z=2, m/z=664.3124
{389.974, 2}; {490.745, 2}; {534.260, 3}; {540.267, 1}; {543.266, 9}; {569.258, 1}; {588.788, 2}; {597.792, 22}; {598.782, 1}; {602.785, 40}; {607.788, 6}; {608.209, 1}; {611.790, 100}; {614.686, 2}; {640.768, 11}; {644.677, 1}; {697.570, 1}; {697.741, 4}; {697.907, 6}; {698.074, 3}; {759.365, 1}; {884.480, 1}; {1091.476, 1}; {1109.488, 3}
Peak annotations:
* 759.365 = y(7)
* 543.266 = y(11)++
* 607.788 = y(12)++ +E
* 569.258 = b(6)
* 1109.488 = b(11)
* 611.790 = b(12)++ +I
* 534.260 = y(11)-H2O++
* 598.782 = y(12)-H2O++
* 1091.476 = b(11)-H2O
* 602.785 = b(12)-H2O++
Best hit: [Acetyl]-AEPSAATQSHSIS (90%)
Theoretical neutral mass: 1326.6052 Da
Precursor mass error: +3.8 ppm
Share of listed intensity explained: 74%
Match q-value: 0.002
Measured neutral mass: 1326.610 Da
Stretches of unproven order: P3-A6, T7-S11

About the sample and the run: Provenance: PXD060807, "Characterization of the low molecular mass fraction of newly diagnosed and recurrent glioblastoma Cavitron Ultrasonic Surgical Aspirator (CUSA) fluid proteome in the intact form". The sample was obtained from Homo sapiens. Recorded for this sample: material: CUSA fluid from 5-ALA negative periphery; clinical group: newly diagnosed glioblastoma; extract: <10 kDa filtrate, intact peptides (FASP); pooling: pooled across patients. The peptides went into the measurement without being digested by a protease. Source instrument: LTQ Orbitrap Elite.